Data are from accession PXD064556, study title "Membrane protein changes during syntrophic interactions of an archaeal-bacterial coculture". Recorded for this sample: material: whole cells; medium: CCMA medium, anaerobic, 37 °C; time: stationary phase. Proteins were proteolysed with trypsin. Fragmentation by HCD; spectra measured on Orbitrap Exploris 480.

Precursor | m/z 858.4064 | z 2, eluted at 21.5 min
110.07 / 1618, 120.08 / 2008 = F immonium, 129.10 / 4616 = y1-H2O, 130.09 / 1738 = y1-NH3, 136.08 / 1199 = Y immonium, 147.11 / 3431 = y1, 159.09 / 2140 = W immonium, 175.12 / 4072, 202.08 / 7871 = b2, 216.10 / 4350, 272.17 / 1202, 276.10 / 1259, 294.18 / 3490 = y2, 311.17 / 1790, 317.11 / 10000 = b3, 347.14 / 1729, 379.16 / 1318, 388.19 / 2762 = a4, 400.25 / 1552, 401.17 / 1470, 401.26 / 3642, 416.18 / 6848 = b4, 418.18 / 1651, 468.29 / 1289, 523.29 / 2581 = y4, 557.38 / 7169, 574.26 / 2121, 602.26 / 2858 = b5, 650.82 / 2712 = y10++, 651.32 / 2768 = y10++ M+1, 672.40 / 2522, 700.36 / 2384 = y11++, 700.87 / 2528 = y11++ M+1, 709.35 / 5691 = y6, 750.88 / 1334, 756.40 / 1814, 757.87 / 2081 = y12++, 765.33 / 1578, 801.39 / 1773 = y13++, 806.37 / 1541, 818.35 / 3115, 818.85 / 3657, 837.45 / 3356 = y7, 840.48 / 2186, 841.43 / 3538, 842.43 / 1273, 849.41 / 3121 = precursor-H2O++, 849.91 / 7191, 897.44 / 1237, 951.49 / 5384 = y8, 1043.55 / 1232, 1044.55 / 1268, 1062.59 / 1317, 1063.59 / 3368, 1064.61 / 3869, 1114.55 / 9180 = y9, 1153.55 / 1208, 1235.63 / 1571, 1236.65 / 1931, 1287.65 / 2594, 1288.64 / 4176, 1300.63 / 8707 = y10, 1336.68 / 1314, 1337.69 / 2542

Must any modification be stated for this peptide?
Modifications to report: none.

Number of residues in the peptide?
14 amino acid residues.

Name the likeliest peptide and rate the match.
{"NSDVWYNKGETQFK": "99%"}